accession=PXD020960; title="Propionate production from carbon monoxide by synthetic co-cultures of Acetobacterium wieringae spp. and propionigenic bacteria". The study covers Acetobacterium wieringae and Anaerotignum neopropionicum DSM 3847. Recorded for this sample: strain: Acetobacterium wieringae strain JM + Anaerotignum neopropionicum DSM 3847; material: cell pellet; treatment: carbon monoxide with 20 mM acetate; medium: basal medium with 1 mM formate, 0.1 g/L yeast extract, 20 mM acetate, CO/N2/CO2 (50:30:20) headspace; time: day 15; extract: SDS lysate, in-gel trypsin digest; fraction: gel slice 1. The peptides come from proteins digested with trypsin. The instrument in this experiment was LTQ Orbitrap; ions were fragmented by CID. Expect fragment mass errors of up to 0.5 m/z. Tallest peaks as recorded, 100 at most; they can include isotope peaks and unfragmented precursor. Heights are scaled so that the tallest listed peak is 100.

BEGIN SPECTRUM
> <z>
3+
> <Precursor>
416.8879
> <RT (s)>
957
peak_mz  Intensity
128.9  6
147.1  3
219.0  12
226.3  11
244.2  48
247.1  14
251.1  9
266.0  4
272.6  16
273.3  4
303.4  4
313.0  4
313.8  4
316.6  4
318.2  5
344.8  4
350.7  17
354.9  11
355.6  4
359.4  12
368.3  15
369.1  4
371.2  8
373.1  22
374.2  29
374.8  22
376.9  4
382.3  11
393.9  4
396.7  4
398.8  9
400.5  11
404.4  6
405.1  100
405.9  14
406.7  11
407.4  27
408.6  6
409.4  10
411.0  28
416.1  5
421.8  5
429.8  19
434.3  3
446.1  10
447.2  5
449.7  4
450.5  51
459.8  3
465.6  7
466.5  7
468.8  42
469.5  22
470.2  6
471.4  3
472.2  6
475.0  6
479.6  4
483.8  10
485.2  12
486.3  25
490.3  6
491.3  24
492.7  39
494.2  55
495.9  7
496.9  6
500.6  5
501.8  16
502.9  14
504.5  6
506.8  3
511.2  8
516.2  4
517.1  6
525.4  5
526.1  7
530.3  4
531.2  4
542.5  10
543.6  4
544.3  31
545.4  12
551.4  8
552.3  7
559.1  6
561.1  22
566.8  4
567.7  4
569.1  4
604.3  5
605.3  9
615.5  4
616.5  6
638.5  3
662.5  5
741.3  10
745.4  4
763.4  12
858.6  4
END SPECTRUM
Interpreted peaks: 147.1 [y1]; 244.2 [y2]; 247.1 [b2]; 373.1 [y3 or b7-H2O++]; 382.3 [b7++]; 411.0 [p-H2O+++]; 486.3 [y4]; 490.3 [b4]; 492.7 [y9-H2O++]; 494.2 [b9-H2O++]; 501.8 [y9++]; 605.3 [b5]; 741.3 [y7-H2O]; 763.4 [b7]
Sequences that fit:
- FVKDDGTIEPK: high
Elemental formula: C56H89N13O19
Theoretical neutral mass: 1247.6398 Da
Error: +1.7 ppm
Matched intensity: 25%
Backbone bonds with an ion: 6 of 10
Cleavage: one end was not made by the enzyme
Order not fixed by the main ion series: F1-V2, K3-D4, G6-T7, I8-E9